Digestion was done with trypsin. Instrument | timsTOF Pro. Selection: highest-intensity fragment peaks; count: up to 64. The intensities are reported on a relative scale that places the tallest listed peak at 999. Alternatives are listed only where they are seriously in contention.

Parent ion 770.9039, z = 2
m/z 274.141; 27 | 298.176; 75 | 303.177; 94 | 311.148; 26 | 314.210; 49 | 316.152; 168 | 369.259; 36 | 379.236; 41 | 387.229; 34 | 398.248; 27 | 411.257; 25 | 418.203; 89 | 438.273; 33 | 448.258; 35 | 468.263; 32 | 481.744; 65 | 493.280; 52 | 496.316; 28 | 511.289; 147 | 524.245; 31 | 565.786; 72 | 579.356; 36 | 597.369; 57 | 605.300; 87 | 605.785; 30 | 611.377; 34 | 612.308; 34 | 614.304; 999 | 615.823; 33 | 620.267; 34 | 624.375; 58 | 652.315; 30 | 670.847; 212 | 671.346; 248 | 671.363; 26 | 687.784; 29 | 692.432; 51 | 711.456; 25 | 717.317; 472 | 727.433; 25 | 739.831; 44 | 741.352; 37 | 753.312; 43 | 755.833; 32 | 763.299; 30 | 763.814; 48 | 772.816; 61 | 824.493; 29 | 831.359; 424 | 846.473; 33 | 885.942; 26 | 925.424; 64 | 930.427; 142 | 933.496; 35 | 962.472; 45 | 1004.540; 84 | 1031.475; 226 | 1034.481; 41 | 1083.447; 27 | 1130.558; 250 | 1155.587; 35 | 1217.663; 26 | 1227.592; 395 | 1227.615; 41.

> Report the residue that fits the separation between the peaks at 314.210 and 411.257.
The peaks are 97.047 apart, matching proline (P) with residue mass 97.053.

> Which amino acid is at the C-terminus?
The residue is arginine (R).

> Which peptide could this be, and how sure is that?
TVIPVTVNPSDDQR (99%)

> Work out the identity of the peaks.
298.176 (internal PVT); 303.177 (y2); 314.210 (b3); 411.257 (b4); 418.203 (y3); 511.289 (internal PVTVN); 565.786 (y10++); 605.300 (y11-H2O++); 605.785 (y11-NH3++); 611.377 (b6); 614.304 (y11++); 620.267 (y5); 670.847 (y12++); 671.346 (y12++ 13C); 692.432 (b7-H2O); 717.317 (y6); 824.493 (b8); 831.359 (y7); 930.427 (y8); 1031.475 (y9); 1130.558 (y10); 1227.592 (y11)